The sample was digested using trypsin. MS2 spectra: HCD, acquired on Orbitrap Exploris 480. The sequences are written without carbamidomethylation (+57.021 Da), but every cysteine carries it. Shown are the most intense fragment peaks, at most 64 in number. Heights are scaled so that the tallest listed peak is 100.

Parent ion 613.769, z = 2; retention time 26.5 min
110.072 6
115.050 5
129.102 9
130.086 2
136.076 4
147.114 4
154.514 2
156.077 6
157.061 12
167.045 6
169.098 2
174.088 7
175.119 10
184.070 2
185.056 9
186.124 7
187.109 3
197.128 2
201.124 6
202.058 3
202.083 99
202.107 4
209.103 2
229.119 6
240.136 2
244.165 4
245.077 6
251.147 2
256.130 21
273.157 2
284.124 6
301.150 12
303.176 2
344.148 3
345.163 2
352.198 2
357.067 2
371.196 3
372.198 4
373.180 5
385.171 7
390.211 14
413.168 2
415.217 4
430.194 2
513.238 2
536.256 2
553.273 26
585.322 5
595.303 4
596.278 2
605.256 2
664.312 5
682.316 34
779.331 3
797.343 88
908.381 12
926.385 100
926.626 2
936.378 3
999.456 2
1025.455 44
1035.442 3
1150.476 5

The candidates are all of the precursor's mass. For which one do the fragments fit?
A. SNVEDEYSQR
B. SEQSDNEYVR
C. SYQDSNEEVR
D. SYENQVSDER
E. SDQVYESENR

SNVEDEYSQR (A). For the b and y ions, the match counts are 11 for A, 1 for B, 1 for C, 1 for D and 3 for E.

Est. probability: 0.99
Peaks accounted for: immonium Y at 136.076, a2 at 174.088, y1 at 175.119, b2-18 at 184.070, b2-17 at 185.056, VE-28 internal at 201.124, b2 at 202.083, VE internal at 229.119, ED internal at 245.077, a3 at 273.157, b3-17 at 284.124, b3 at 301.150, y2 at 303.176, VED internal at 344.148, y3-18 at 372.198, y3-17 at 373.180, y3 at 390.211, b4-17 at 413.168, b4 at 430.194, y4 at 553.273, precursor-17^2 at 605.256, y5 at 682.316, y6-18 at 779.331, y6 at 797.343, y7-18 at 908.381, y7 at 926.385, y8 at 1025.455